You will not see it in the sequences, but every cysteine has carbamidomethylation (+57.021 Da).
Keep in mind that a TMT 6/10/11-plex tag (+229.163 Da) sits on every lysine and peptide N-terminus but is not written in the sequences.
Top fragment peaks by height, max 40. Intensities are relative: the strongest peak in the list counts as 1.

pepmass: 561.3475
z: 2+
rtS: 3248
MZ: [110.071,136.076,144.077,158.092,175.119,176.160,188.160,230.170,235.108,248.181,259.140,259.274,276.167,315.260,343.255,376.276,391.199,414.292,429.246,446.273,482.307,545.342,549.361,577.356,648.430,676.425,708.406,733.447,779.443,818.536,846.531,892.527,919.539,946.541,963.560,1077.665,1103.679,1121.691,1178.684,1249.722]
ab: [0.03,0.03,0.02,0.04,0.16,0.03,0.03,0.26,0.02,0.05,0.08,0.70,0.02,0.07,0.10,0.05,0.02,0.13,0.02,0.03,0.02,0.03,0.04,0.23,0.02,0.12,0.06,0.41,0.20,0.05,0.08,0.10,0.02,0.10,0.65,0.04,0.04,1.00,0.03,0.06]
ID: LAYVGITR
Assignment confidence: 0.99
Other possibilities: n/a
Theoretical neutral mass: 1120.6807 Da; Explained intensity: 62%; Protein's organism: Bacillus subtilis
What each peak is:
136.076  imm. Y
158.092  y1-NH3
175.119  y1
230.170  tag ion
259.140  y2-NH3
276.167  y2
315.260  a1
343.255  b1
391.199  int(AYVG)
414.292  b2
429.246  y4-NH3
446.273  y4
545.342  y5
549.361  a3
577.356  b3
648.430  a4
676.425  b4
708.406  y6
733.447  b5
779.443  y7
818.536  a6
846.531  b6
1121.691  p

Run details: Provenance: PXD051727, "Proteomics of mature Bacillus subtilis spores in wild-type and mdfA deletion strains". The biological material was derived from Bacillus subtilis PY79. Sample details: strain: PY79; material: mature spores; extract: high pH reversed-phase peptide fraction; fraction: 6. Digestion was done with trypsin. Recorded on Orbitrap Fusion.